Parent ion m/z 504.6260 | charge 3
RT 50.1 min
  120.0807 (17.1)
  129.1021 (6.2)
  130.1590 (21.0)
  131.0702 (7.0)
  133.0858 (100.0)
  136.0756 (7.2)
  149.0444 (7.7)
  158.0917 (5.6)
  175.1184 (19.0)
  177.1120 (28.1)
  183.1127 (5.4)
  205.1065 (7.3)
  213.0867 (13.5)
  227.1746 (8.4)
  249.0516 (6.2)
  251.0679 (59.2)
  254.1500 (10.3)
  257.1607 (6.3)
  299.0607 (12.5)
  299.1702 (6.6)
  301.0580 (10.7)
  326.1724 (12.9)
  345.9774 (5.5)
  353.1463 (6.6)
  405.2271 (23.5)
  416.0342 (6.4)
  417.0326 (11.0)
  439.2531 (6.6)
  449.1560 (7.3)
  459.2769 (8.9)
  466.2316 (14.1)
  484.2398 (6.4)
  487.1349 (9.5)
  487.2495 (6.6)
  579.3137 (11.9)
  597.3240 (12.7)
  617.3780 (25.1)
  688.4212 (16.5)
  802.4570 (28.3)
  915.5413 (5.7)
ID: ISAPDLLNALVMVR [confident]
Precursor error: +1.3 ppm
Intensity explained: 37%
Bonds covered: 7 of 13
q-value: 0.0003
Explained peaks:
  120.0807 (17.1) = ?
  129.1021 (6.2) = ?
  130.1590 (21.0) = ?
  131.0702 (7.0) = ?
  133.0858 (100.0) = ?
  136.0756 (7.2) = ?
  149.0444 (7.7) = ?
  158.0917 (5.6) = y1-17
  175.1184 (19.0) = y1
  177.1120 (28.1) = ?
  183.1127 (5.4) = b2-18
  205.1065 (7.3) = ?
  213.0867 (13.5) = ?
  227.1746 (8.4) = ?
  249.0516 (6.2) = ?
  251.0679 (59.2) = ?
  254.1500 (10.3) = b3-18
  257.1607 (6.3) = y2-17
  299.0607 (12.5) = ?
  299.1702 (6.6) = internal LNA
  301.0580 (10.7) = ?
  326.1724 (12.9) = internal PDL
  345.9774 (5.5) = ?
  353.1463 (6.6) = ?
  405.2271 (23.5) = y3
  416.0342 (6.4) = ?
  417.0326 (11.0) = ?
  439.2531 (6.6) = internal PDLL
  449.1560 (7.3) = ?
  459.2769 (8.9) = ?
  466.2316 (14.1) = b5-18
  484.2398 (6.4) = b5
  487.1349 (9.5) = ?
  487.2495 (6.6) = ?
  579.3137 (11.9) = b6-18
  597.3240 (12.7) = b6
  617.3780 (25.1) = y5
  688.4212 (16.5) = y6
  802.4570 (28.3) = y7
  915.5413 (5.7) = y8

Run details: Peptides were produced with trypsin as the protease. Setup: Orbitrap Fusion, HCD.